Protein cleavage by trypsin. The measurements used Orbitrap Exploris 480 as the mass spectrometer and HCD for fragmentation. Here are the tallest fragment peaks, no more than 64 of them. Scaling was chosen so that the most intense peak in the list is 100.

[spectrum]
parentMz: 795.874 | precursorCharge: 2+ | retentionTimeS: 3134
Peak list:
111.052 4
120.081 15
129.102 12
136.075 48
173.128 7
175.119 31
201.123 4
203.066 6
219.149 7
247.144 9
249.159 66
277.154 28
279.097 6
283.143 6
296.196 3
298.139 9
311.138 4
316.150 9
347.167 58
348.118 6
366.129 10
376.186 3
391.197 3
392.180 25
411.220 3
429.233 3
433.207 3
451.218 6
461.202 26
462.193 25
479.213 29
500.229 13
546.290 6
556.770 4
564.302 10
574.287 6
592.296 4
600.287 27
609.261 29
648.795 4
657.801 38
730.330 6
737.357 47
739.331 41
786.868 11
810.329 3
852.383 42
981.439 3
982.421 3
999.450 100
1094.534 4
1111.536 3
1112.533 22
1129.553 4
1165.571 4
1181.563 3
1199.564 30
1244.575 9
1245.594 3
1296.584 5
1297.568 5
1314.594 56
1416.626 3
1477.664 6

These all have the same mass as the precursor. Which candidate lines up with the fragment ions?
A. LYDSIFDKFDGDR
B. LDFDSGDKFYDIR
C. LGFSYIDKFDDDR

A.

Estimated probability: 99%
Peak identities:
ion	m/z
imm F	120.081
imm Y	136.075
int. SI-CO	173.128
y1	175.119
int. SI	201.123
int. DS	203.066
a2	249.159
b2	277.154
int. YD	279.097
int. DSI-H2O	298.139
int. DSI	316.150
y3	347.167
int. YDS-H2O	348.118
int. YDS	366.129
int. IFD	376.186
int. FDK	391.197
b3	392.180
a4	451.218
b4-H2O	461.202
y4	462.193
b4	479.213
y8++	500.229
y9++	556.770
a5	564.302
b5-H2O	574.287
b5	592.296
y10++	600.287
y5	609.261
y11-H2O++	648.795
y11++	657.801
y12-H2O++	730.330
y6	737.357
y12++	739.331
p-H2O++	786.868
y7	852.383
y8-H2O	981.439
y8-NH3	982.421
y8	999.450
y9-H2O	1094.534
b9-H2O	1111.536
y9	1112.533
b9	1129.553
y10-H2O	1181.563
y10	1199.564
b10	1244.575
y11-H2O	1296.584
y11-NH3	1297.568
y11	1314.594
b12	1416.626
y12	1477.664